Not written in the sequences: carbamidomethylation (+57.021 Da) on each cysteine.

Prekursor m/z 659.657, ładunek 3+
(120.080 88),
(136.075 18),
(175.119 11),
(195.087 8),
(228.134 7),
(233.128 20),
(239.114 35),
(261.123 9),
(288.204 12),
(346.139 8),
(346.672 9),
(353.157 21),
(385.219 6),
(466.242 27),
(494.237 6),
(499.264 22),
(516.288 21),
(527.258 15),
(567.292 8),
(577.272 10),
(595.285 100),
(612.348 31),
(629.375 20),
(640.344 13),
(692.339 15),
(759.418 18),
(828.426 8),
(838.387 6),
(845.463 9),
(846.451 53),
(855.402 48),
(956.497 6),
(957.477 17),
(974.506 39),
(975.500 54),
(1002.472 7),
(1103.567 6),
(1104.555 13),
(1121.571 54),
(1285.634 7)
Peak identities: no ion series assigned
Proposed peptide: unidentified
Observed mass: 1975.949 Da

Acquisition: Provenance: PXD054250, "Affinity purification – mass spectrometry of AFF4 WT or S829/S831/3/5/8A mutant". The sample was prepared from Homo sapiens. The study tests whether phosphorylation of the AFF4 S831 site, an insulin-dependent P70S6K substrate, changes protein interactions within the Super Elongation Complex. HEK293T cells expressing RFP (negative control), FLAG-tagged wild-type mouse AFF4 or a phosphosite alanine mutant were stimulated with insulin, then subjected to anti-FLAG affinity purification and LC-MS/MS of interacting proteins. Experimental condition: strain: HEK293T; material: cells; treatment: insulin; dose: 100 nM; time: 30 min; extract: anti-FLAG immunoprecipitation. The enzyme used for digestion was trypsin. Measured on Orbitrap Fusion Lumos. These are deconvoluted peaks, so an ion of higher charge, the precursor included, can appear at its 1+ m/z.